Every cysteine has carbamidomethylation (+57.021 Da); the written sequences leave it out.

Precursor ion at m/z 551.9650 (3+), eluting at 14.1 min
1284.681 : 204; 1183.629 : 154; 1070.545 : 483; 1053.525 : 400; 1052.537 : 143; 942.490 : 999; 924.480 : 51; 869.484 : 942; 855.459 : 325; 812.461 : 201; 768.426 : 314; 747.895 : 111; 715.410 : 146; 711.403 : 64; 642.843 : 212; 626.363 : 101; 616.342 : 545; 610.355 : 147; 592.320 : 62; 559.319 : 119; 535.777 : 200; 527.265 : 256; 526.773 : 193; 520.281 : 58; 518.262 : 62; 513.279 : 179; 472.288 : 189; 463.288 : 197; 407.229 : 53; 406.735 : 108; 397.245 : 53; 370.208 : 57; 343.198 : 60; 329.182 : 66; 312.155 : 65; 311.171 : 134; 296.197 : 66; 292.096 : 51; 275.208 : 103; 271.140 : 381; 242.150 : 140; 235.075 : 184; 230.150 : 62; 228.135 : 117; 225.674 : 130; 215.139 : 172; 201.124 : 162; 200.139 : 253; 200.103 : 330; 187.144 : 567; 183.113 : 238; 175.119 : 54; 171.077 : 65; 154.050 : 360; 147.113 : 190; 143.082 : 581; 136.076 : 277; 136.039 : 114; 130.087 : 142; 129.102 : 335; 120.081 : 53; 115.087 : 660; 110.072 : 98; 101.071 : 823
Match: [+43.0058]-VVTQITVHSAEGLEK, 35%
Neutral mass: 1652.873 Da
Annotated peaks: [(147.113, "y1"), (1070.545, "y10"), (535.777, "y10^2+"), (1183.629, "y11"), (592.320, "y11^2+"), (143.082, "b1"), (242.150, "b2"), (343.198, "b3"), (129.102, "y1-H2O"), (130.087, "y1-NH3"), (1052.537, "y10-H2O"), (1053.525, "y10-NH3"), (526.773, "y10-H2O^2+"), (527.265, "y10-NH3^2+"), (747.895, "y14-NH3^2+"), (115.087, "a1"), (311.171, "VTQ-H2O internal"), (329.182, "VTQ internal"), (101.071, "imm. Q"), (110.072, "imm. H")]

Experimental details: Derived from Mus musculus. Conditions of this sample: strain: NIH3T3; material: cell lysate; extract: biotinylated 20(S)-hydroxycholesterol probe pulldown. Proteolysis was carried out with trypsin. Fragmented by HCD.